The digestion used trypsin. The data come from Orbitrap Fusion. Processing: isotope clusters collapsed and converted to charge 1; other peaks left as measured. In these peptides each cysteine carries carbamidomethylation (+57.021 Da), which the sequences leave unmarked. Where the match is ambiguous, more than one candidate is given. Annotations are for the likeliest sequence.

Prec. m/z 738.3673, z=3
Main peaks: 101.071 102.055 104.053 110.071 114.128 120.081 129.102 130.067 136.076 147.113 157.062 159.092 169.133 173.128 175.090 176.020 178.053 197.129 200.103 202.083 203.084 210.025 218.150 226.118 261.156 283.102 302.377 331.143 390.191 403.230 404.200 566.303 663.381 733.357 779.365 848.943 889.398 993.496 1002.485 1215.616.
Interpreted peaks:
- y1, 147.113
- y9, 889.398
- y10, 1002.485
- y17 2+, 848.943
- b2, 203.084
- b3, 331.143
- y1-H2O, 129.102
- a2, 175.090
- imm. Q, 101.071
- imm. M, 104.053
- imm. H, 110.071
Peptide candidates:
* MAQADPQSGILVLGHTDSTGSK, probability 90%
PTMs: none | Chemical formula: C92H153N27O34S | Theoretical neutral mass: 2212.0794 Da | Explained intensity: 34% | Residues whose order the peaks leave open: M1-A2, A4-D5, P6-V12, G14-S21